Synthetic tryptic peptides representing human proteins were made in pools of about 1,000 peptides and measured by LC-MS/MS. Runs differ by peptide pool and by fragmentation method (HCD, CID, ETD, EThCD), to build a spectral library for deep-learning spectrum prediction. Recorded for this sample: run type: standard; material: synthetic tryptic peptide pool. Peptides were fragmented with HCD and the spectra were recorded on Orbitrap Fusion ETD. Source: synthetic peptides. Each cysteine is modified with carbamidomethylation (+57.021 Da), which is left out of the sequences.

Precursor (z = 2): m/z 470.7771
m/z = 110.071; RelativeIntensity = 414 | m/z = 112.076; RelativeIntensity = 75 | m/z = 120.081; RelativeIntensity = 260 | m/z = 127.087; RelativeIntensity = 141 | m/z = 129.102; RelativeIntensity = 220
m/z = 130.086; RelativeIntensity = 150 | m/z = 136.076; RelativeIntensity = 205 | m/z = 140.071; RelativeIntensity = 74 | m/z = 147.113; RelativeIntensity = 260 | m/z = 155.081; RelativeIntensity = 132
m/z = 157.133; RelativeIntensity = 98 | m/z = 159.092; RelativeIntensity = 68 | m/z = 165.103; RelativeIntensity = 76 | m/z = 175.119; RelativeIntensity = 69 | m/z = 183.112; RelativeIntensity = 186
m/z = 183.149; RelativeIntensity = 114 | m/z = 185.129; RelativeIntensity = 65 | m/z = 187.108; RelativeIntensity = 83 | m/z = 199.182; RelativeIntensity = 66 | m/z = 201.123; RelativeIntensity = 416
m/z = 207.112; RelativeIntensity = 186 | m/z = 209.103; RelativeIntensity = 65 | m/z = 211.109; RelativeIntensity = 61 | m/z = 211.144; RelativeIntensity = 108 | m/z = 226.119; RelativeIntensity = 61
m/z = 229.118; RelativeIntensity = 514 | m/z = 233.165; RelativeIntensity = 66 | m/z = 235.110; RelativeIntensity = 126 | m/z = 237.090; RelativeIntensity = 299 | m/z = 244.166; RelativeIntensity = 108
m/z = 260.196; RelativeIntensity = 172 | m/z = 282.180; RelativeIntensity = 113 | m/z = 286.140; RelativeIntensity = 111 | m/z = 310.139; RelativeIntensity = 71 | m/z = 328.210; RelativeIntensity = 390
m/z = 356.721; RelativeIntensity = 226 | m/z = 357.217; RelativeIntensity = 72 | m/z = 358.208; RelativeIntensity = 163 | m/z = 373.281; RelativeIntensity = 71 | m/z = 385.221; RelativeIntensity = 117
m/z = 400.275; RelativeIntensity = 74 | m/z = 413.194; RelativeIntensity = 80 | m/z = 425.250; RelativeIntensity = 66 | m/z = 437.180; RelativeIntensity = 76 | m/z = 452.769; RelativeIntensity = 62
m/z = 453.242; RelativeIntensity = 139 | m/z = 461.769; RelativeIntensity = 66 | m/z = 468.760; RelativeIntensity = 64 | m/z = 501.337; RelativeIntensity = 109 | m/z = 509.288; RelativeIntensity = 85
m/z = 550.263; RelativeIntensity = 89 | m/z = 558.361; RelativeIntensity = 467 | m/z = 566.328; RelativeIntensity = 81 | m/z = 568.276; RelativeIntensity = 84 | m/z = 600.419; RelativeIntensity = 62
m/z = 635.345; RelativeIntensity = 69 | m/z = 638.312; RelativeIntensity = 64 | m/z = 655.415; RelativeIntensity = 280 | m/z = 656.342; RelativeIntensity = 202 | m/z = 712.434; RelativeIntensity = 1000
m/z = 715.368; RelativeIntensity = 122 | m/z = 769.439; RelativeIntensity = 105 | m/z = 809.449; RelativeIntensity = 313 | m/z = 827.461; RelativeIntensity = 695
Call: LDGPGGAILK (almost certain, 99%)
Molecular formula: C42H73N11O13; Precursor neutral mass: 939.540 Da; Termini: one end was not made by the enzyme
Fragment ions: GP-28 internal at 127.087, y1-18 at 129.102, y1-17 at 130.086, y1 at 147.113, GP internal at 155.081, AI-28 internal at 157.133, AI internal at 185.129, a2 at 201.123, b2-18 at 211.109, b2 at 229.118, y2 at 260.196, b3 at 286.140, y7^2 at 328.210, y8^2 at 356.721, y8^2 13C at 357.217, y3 at 373.281, prec-18^2 at 461.769, y5 at 501.337, b7-18 at 550.263, y6 at 558.361, b7 at 568.276, y7 at 655.415, y8 at 712.434, y9-18 at 809.449, y9 at 827.461